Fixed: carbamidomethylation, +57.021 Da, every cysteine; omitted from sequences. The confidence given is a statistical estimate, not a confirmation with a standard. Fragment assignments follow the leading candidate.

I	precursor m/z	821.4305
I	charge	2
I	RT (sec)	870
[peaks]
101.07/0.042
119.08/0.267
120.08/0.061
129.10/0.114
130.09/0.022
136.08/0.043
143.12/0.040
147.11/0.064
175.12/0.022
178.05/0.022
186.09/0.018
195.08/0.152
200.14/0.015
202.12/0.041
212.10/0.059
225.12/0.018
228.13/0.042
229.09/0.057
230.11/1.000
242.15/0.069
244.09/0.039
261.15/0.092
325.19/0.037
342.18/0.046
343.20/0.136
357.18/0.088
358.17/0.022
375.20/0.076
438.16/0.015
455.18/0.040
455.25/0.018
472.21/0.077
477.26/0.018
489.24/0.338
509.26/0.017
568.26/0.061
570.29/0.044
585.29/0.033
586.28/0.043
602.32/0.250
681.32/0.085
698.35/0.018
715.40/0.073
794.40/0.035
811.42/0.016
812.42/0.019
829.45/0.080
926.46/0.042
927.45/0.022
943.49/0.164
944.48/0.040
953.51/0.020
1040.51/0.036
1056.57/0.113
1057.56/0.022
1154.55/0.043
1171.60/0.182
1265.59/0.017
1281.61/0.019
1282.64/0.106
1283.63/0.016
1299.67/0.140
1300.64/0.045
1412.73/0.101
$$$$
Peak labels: 230.11: b2, 489.24: y4, 602.32: y5, 1171.60: y10, 943.49: y8, 1299.67: y11, 343.20: b3, 129.10: y1-H2O, 1056.57: y9, 1282.64: y11-NH3, 1412.73: y12, 261.15: y2, 357.18: int(IQD), 829.45: y7, 472.21: y4-NH3, 375.20: y3, 715.40: y6, 242.15: int(QI), 147.11: y1, 212.10: b2-H2O, 229.09: int(NN), 342.18: int(LNN), 586.28: b5, 926.46: y8-NH3, 101.07: imm(Q), 228.13: int(LN), 202.12: a2, 244.09: int(QD), 325.19: b3-H2O, 585.29: y5-NH3, 130.09: y1-NH3, 927.45: b8, 358.17: y3-NH3, 812.42: precursor-H2O²⁺, 200.14: int(LN-CO)
Sequences that fit:
- TQIQDLNNIINNNK (99%)
Mods: none
Molecular formula: C68H116N22O25
Theoretical neutral mass: 1640.8482 Da
Precursor mass error: -1.1 ppm
Matched intensity: 75%
Backbone bonds with an ion: 12 of 13
Source protein: Zipper-like domain-containing protein (zipA, Q54L07)
Location: 928-941
Taxon: Dictyostelium discoideum

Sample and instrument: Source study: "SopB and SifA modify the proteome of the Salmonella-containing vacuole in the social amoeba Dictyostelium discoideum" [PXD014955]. Species in the dataset: Dictyostelium discoideum and Salmonella enterica subsp. enterica serovar Typhimurium str. 14028S. The sample: fraction: gel slice 3. For digestion, trypsin was used. Instrument = Q Exactive; fragmentation = HCD.